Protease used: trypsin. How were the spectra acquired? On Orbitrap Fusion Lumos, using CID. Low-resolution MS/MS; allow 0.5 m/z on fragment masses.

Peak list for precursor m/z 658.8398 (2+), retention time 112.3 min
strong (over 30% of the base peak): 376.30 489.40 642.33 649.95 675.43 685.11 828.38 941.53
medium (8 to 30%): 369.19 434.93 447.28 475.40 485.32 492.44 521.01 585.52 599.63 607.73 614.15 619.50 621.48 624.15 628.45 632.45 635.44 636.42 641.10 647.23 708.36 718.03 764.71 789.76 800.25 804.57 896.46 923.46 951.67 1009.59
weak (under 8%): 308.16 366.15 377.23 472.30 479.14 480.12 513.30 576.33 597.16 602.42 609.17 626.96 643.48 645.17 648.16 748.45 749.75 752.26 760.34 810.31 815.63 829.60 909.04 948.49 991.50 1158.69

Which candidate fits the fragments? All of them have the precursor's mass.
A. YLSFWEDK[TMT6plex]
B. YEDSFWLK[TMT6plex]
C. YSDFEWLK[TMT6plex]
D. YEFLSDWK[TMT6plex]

The answer is C. Per candidate, the matched b and y ions number 3 for A, 6 for B, 10 for C and 3 for D.

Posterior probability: 98%
What each peak is: {"b3": 366.15, "y1": 376.30, "y1 13C": 377.23, "y2-NH3": 472.30, "y2": 489.40, "b4": 513.30, "b5": 642.33, "b5 13C": 643.48, "prec-H2O^2+": 649.95, "y3": 675.43, "y4": 804.57, "b6-H2O": 810.31, "b6": 828.38, "b7-H2O": 923.46, "b7": 941.53, "y5": 951.67}